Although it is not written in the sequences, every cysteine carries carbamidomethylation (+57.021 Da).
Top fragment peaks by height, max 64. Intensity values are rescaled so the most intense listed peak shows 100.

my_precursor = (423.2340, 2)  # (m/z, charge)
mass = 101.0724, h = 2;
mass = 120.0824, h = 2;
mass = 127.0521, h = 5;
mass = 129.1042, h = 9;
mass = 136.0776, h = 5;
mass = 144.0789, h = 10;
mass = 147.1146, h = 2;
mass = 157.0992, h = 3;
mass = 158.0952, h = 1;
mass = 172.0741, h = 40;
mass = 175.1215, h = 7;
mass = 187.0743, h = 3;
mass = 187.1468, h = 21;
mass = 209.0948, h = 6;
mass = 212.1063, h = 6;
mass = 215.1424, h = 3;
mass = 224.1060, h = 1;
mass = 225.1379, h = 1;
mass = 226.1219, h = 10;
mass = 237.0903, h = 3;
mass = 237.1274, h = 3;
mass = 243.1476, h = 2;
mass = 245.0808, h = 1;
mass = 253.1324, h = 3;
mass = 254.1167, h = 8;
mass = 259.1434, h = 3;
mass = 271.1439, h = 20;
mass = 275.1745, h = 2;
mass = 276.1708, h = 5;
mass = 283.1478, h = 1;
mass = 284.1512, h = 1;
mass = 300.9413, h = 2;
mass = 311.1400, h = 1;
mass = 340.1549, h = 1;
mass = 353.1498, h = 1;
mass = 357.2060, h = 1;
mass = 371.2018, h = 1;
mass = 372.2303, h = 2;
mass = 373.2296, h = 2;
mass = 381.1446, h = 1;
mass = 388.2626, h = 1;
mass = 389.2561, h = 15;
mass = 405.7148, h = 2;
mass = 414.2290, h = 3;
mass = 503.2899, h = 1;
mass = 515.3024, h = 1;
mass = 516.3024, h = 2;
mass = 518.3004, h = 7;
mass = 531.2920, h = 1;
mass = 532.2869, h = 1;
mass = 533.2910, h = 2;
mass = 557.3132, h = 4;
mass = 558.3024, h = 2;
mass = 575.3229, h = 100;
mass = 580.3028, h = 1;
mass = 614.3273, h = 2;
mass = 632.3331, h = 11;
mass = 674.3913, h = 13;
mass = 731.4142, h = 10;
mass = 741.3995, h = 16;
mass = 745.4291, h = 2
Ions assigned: 175.1215 (y1 +R) | 276.1708 (y2 +T) | 389.2561 (y3 +L) | 518.3004 (y4 +E) | 575.3229 (y5 +G) | 674.3913 (y6 +V) | 731.4142 (y7 +G) | 172.0741 (b2 +NG) | 271.1439 (b3 +V) | 158.0952 (y1-NH3) | 259.1434 (y2-NH3) | 372.2303 (y3-NH3) | 557.3132 (y5-H2O) | 357.2060 (y7-H2O(2+)) | 253.1324 (b3-H2O) | 254.1167 (b3-NH3) | 311.1400 (b4-NH3) | 144.0789 (a2) | 243.1476 (a3) | 414.2290 (prec-H2O(2+)) | 129.1042 (int. GV-CO) | 157.0992 (int. GV) | 187.0743 (int. GE) | 187.1468 (int. LT-CO) | 215.1424 (int. LT)
Candidates:
1) NGVGELTR, 99%
Modified residues: none; Chemical formula: C34H60N12O13; Error: +15.6 ppm; Matched intensity: 73%; Protein: 3-oxoacyl-[acyl-carrier-protein] synthase 2 (fabF, A0A1D2KUI8); Species: Brochothrix thermosphacta; Precursor neutral mass: 844.453 Da; Order taken from the database: none

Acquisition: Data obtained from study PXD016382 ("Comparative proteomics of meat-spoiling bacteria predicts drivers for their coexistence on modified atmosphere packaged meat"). The sample: material: bacterial cells; medium: meat simulation medium; time: exponential growth phase. Protein digestion was performed with trypsin. Mass spectrometer Q Exactive HF-X, fragmentation HCD.